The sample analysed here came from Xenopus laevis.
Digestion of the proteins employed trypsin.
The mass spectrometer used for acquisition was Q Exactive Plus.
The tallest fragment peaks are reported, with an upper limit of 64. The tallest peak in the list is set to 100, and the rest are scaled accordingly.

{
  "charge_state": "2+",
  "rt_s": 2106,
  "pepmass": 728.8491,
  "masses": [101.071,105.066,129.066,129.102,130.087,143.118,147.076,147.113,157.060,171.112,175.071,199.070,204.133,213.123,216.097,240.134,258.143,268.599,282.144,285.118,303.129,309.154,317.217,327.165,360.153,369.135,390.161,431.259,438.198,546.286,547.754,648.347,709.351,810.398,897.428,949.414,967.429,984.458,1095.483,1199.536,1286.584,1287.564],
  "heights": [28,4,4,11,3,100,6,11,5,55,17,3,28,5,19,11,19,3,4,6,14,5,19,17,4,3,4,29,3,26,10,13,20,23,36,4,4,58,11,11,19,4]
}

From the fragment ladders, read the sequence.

For precursor m/z 728.8491 and charge 2+: neutral mass 1455.684 Da.

y series, reading in from the C-terminus, initial value water plus a proton (19.018):
y1 147.113: +128.095 = K
y2 204.133: +57.020 = G
y3 317.217: +113.084 = L/I
y4 431.259: +114.042 = N
y5 546.286: +115.027 = D
y6 709.351: +163.065 = Y
y7 810.398: +101.047 = T
y8 897.428: +87.030 = S
y9 984.458: +87.030 = S
y11 1199.536: +215.078 = a gap consistent with N + T, or Q + S
y12 1286.584: +87.048 = S
Last y ion to MH+: 170.11 = a gap consistent with A + V, or G + L/I

b fragments, read from the N-terminus, starting with one proton (1.007):
b2 171.112: +170.105 = a gap consistent with A + V, or G + L/I
b3 258.143: +87.031 = S

What the steps support is {170.105}S{215.078}SSTYDNLGK; they leave the rest open. Read L as L or I.

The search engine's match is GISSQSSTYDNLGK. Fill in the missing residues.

The gap of 170.105 is GI, calculated 170.106.
The gap of 215.078 is SQ, calculated 215.091.
Whole peptide: calculated 1455.684 Da, measured 1455.684.

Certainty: very high, 99%
Explained peaks: 147.113 is y1, 204.133 is y2, 317.217 is y3, 431.259 is y4, 546.286 is y5, 709.351 is y6, 810.398 is y7, 897.428 is y8, 984.458 is y9, 1199.536 is y11, 1286.584 is y12, 171.112 is b2, 258.143 is b3, 129.102 is y1-H2O, 130.087 is y1-NH3, 967.429 is y9-NH3, 1095.483 is y10-NH3, 547.754 is y10-H2O++, 240.134 is b3-H2O, 327.165 is b4-H2O, 143.118 is a2, 147.076 is internal-SS-CO, 157.060 is internal-SS-H2O, 175.071 is internal-SS, 216.097 is internal-SQ, 285.118 is internal-SSQ-H2O, 303.129 is internal-SSQ, 390.161 is internal-SSQS, 101.071 is imm Q